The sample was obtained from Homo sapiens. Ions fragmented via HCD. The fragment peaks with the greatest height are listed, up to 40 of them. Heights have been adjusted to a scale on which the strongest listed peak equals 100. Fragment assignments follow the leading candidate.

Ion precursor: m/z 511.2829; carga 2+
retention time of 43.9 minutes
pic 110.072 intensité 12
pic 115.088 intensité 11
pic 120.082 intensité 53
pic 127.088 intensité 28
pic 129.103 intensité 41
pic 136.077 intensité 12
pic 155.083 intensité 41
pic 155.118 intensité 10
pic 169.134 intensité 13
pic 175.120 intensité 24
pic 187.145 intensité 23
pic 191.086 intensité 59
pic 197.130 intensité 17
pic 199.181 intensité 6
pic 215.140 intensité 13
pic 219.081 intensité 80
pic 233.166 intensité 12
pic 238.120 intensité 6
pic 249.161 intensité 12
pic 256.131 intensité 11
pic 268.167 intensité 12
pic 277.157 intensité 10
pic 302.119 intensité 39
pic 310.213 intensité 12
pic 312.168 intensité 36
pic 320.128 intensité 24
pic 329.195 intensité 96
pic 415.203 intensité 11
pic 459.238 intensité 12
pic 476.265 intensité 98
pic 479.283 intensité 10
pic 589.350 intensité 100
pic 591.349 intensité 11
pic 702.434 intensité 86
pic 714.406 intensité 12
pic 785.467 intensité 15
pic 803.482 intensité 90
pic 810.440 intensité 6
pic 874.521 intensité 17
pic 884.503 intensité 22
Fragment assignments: 589.350 = y5, 476.265 = y4, 329.195 = y3, 803.482 = y7, 702.434 = y6, 219.081 = b2, 191.086 = a2, 120.082 = imm. F, 155.083 = b2-CH4SO, 302.119 = b3-H2O, 312.168 = y3-NH3, 175.120 = y1, 320.128 = b3, 187.145 = internal TL-CO, 874.521 = y8, 197.130 = internal TL-H2O, 785.467 = y7-H2O, 215.140 = internal TL, 459.238 = y4-NH3, 256.131 = b3-CH4SO, 415.203 = b4-H2O, 479.283 = p-CH4SO^2+
Assignment: M[Oxidation]ATLLFPGR - 0.99
Calculated monoisotopic mass: 1020.5426 Da | From protein: Methylthioribulose-1-phosphate dehydratase (APIP, Q96GX9) | Position in protein: 123-131 | Protein's organism: Homo sapiens | Residues the ladder does not order: P7-G8